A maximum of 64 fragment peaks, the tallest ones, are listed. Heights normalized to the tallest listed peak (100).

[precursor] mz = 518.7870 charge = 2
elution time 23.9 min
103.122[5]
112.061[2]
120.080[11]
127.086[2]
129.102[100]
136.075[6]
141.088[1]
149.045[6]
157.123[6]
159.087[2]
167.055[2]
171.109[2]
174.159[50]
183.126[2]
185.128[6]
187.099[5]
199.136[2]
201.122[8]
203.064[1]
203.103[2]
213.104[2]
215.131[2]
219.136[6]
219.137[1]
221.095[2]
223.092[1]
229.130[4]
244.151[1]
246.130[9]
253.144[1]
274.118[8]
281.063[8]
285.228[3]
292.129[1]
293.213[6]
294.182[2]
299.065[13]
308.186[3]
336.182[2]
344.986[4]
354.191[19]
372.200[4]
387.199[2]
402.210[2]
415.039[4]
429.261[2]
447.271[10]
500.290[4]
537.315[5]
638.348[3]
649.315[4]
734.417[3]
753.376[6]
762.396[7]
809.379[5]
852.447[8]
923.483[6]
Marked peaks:
120.080 → F immonium
129.102 → y1-18
185.128 → b2
294.182 → y2
638.348 → y6
753.376 → y7
852.447 → y8
923.483 → y9
First choice: IAVDSTGVFK (0.85)
Mods: none
Formula: C47H77N11O15
Monoisotopic mass: 1035.5601 Da
Intensity explained: 36%
Bond coverage: 5 of 9
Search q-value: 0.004
Cleavage: one end was not made by the enzyme
Order taken from the database: S5-V8, F9-K10

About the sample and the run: Proteins were cut into peptides with trypsin.